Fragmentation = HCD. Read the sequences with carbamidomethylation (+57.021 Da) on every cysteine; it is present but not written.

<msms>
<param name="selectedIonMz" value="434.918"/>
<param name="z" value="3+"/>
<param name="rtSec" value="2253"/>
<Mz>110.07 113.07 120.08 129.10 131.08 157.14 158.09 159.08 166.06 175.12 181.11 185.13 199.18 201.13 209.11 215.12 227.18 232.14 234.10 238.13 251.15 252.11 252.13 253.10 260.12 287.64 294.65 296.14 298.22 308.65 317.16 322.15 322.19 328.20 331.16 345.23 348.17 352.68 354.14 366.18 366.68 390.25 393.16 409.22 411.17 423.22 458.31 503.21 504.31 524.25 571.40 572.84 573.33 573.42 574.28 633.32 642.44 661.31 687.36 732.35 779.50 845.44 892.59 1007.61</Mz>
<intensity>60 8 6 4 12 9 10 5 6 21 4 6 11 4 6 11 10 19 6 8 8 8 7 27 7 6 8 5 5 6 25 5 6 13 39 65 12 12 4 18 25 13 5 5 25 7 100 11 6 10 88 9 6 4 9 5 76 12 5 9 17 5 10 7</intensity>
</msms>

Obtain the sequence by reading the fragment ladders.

In neutral form, the 3+ precursor at m/z 434.918 has a mass of 1301.732 Da.

From the C-terminus, the y series, with water plus one proton (19.018) as its origin:
y1 175.12: +156.10 = R
y2 232.14: +57.02 = G
y3 345.23: +113.09 = L/I
y4 458.31: +113.08 = L/I
y5 571.40: +113.09 = L/I
y6 642.44: +71.04 = A
y7 779.50: +137.06 = H
y8 892.59: +113.09 = L/I
y9 1007.61: +115.02 = D
End of the y ladder to MH+: 295.13 = an unresolved gap

Beginning at a proton (1.007), read the b ions from the N-terminus:
b2 159.08: +158.07 = perhaps A + S, or G + T (order unknown)
b3 296.14: +137.06 = H
b4 411.17: +115.03 = D
b5 524.25: +113.08 = L/I
b6 661.31: +137.06 = H
b7 732.35: +71.04 = A
b8 845.44: +113.09 = L/I

What the steps support is {158.07}HDLHALLLGR; they leave the rest open. Each L may be isoleucine.

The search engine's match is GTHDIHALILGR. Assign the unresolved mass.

158.07 = GT (calculated 158.069)
Total: 1301.720 Da calculated, 1301.732 Da from the precursor.

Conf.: confident, 99%
Assigned peaks:
H immonium 110.07
a2 131.08
internal-AL-CO 157.14
y1-NH3 158.09
b2 159.08
y1 175.12
internal-HA-CO 181.11
internal-AL 185.13
internal-LI-CO 199.18
internal-HA 209.11
y2-NH3 215.12
internal-LI 227.18
y2 232.14
internal-IH 251.15
internal-HD 253.10
b3 296.14
internal-ALI 298.22
b6-H2O²⁺ 322.15
internal-IHA 322.19
y3-NH3 328.20
b6²⁺ 331.16
y3 345.23
internal-THD 354.14
internal-HDI 366.18
b7²⁺ 366.68
y7²⁺ 390.25
b4-H2O 393.16
b4 411.17
b8²⁺ 423.22
y4 458.31
y9²⁺ 504.31
b5 524.25
y5 571.40
y10²⁺ 572.84
a6 633.32
y6 642.44
b6 661.31
b7 732.35
y7 779.50
b8 845.44
y8 892.59
y9 1007.61